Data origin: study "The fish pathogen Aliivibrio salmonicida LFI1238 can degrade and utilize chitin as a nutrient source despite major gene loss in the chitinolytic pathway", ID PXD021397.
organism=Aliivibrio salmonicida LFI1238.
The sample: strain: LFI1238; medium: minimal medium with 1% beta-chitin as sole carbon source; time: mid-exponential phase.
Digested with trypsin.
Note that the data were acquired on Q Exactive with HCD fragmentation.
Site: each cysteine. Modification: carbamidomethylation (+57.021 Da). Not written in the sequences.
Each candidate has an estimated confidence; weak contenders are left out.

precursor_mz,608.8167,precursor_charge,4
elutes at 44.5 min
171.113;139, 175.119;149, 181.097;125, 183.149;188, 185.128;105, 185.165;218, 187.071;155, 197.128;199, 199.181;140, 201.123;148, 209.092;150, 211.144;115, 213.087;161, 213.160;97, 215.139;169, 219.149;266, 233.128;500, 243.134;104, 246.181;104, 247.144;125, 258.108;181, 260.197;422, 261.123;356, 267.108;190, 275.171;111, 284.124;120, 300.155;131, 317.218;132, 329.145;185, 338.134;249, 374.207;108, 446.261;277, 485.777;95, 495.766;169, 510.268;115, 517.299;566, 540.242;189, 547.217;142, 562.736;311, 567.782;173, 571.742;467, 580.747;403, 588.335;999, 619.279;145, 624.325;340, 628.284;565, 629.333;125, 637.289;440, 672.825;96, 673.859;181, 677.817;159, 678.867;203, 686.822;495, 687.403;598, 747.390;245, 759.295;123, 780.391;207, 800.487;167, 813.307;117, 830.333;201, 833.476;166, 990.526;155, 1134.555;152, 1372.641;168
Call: EHTM(+15.99)FM(+15.99)HLTLVPYLVAAGELK, 99%
PTMs: oxidation on M4 and oxidation on M6
Chemical formula: C111H174N26O31S2
Monoisotopic mass: 2431.2280 Da
Intensity explained: 59%
Backbone bonds with an ion: 10 of 20
Source protein: CTP synthase (pyrG, B6EKL9)
Protein positions: 167-187
Species: Aliivibrio salmonicida
Neutral mass: 2431.238 Da
What each peak is:
  588.335 y6
  687.403 y7
  517.299 y5
  628.284 b10-H2O++
  233.128 PY-CO internal
  686.822 b11++
  571.742 b9-H2O++
  637.289 b10++
  260.197 y2
  580.747 b9++
  261.123 PY internal
  446.261 y4
  185.165 LV-CO internal
  197.128 VP internal
  267.108 b2
  329.145 AAGE internal
  258.108 AGE internal
  215.139 LT internal
  1372.641 b11
  800.487 y8
  677.817 b11-H2O++
  187.071 GE internal
  1134.555 b20-H2O++
  171.113 VA internal
  300.155 GEL internal
  374.207 PYL internal
  243.134 EL internal
  213.160 LV internal